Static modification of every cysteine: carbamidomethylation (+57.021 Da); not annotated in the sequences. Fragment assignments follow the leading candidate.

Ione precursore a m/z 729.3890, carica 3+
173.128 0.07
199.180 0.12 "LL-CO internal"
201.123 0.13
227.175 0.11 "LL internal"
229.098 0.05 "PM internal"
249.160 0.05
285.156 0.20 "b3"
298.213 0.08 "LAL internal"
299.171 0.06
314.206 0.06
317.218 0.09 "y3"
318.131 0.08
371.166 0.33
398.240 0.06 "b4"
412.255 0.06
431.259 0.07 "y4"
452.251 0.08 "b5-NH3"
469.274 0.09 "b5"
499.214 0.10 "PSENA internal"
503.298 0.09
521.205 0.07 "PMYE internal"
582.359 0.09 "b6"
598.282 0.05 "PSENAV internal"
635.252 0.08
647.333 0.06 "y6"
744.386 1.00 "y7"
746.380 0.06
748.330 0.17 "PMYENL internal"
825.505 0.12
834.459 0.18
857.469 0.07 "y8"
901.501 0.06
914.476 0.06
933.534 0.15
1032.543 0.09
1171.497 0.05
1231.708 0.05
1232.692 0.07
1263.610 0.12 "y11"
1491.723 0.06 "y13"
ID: ANVLALLPMYENLPSENAVK [likely, 75%]; another sequence or form [long shot, 25%]
Measured neutral mass: 2185.145 Da

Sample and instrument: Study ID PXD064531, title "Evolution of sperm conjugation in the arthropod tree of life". Sample details: organism: Cuerna striata; material: spermatostyles (pooled from several males); extract: SDS-PAGE gel slice, in-gel tryptic digest; fraction: gel slice 3. The sample was digested using trypsin. MS/MS acquired on Orbitrap Fusion Lumos.